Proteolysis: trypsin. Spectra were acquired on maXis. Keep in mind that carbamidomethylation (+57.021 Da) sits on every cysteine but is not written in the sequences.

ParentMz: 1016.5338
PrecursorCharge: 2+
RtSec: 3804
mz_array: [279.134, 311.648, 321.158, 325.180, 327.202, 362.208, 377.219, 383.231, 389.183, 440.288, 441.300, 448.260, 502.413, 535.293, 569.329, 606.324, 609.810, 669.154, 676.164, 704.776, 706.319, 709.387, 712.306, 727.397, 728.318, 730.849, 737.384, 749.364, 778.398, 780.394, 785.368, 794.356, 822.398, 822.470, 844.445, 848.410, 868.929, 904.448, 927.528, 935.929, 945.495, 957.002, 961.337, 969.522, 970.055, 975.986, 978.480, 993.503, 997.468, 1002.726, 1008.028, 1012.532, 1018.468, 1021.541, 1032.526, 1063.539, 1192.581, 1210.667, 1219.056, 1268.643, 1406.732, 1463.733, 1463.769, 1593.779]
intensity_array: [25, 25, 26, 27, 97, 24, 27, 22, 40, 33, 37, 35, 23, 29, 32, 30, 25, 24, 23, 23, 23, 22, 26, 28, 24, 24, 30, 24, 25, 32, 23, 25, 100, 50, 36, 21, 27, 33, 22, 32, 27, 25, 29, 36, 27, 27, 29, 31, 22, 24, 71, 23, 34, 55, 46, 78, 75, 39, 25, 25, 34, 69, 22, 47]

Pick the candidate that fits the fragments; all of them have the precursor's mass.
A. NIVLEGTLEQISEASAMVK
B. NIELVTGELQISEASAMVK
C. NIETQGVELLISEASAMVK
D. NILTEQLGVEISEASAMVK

Choose A, NIVLEGTLEQISEASAMVK. For the b and y ions, the match counts are 15 for A, 11 for B, 6 for C and 6 for D.

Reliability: high, 99%
Fragment matches: 327.202 b3+; 377.219 y3+; 389.183 int. SAMV; 440.288 b4+; 448.260 y4+; 535.293 y5+; 569.329 b5+; 606.324 y6+; 709.387 b7-H2O+; 727.397 b7+; 822.398 y8+; 822.470 b8-H2O+; 844.445 y16-H2O++; 969.522 b9+; 1008.028 precursor-NH3++; 1063.539 y10+; 1192.581 y11+; 1210.667 b11+; 1406.732 y13+; 1463.733 y14+